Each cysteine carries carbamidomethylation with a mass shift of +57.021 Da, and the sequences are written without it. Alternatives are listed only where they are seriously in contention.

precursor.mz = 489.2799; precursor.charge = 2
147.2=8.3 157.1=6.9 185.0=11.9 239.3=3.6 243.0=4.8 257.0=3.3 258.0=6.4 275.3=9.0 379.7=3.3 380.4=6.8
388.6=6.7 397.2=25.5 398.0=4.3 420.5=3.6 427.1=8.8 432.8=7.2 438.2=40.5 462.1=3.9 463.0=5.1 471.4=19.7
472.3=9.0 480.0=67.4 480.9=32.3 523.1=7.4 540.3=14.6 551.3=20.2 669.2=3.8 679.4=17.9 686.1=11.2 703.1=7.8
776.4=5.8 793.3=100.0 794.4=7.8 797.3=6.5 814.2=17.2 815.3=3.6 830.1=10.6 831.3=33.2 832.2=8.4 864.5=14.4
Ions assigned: y1 (147.2) | a2 (157.1) | b2 (185.0) | y2-H2O (257.0) | y2-NH3 (258.0) | y2 (275.3) | y6++ (397.2) | b4 (427.1) | y7++ (432.8) | y3 (438.2) | precursor-H2O++ (480.0) | b5-NH3 (523.1) | b5 (540.3) | y4 (551.3) | y5 (679.4) | y6-NH3 (776.4) | y6 (793.3) | y6 M+1 (794.4) | b7 (831.3) | b7 M+1 (832.2) | y7 (864.5)
Peptide: LANQLYQK
Confidence: 99%
Modifications: none | Chemical formula: C44H72N12O13 | Theoretical neutral mass: 976.5342 Da | Intensity explained: 72% | Backbone bonds with an ion: 7 of 7 | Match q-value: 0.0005 | Residues whose order the peaks leave open: none

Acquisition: The biological source of the sample is Oryza sativa. Sample details: material: undifferentiated cultured cells; extract: tryptic digest; fraction: IEF fraction 5. Proteolysis: trypsin. The instrument was LTQ Orbitrap. Fragment tolerance: 0.5 m/z.